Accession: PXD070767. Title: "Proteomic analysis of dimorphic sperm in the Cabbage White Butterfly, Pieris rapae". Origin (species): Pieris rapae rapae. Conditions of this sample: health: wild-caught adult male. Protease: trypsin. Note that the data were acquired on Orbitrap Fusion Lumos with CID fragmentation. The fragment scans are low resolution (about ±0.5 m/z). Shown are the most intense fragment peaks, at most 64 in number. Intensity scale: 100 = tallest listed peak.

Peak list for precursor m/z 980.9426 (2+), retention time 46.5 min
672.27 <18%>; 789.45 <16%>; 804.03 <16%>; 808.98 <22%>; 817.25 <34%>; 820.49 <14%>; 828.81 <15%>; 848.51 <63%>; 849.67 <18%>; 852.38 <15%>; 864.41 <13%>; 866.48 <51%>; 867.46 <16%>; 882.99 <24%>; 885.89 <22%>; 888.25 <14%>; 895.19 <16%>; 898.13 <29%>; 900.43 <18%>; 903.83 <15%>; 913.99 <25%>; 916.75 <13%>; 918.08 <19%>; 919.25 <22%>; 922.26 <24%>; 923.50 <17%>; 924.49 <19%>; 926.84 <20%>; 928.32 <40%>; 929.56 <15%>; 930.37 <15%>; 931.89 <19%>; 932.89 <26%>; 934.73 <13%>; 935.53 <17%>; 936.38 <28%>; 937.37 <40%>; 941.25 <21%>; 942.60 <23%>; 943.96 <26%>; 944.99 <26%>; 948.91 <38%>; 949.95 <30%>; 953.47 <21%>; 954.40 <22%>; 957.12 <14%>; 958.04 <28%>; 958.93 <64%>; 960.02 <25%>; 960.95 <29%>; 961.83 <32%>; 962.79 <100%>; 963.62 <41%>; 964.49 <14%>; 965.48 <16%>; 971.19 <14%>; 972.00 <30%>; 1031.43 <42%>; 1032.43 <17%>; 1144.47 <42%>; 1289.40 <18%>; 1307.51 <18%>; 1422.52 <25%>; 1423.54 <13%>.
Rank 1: (cam)-ATDGHDYIC(cam)AQTPTPTR - 70%
Peak annotations: y6 (672.27), y14++ (808.98), b7 (817.25), y15++ (866.48), b8 (930.37), parent-H2O++ (972.00), y9 (1031.43), y9 isotope (1032.43), y10 (1144.47), b11 (1289.40), y11 (1307.51), y12 (1422.52), y12 isotope (1423.54)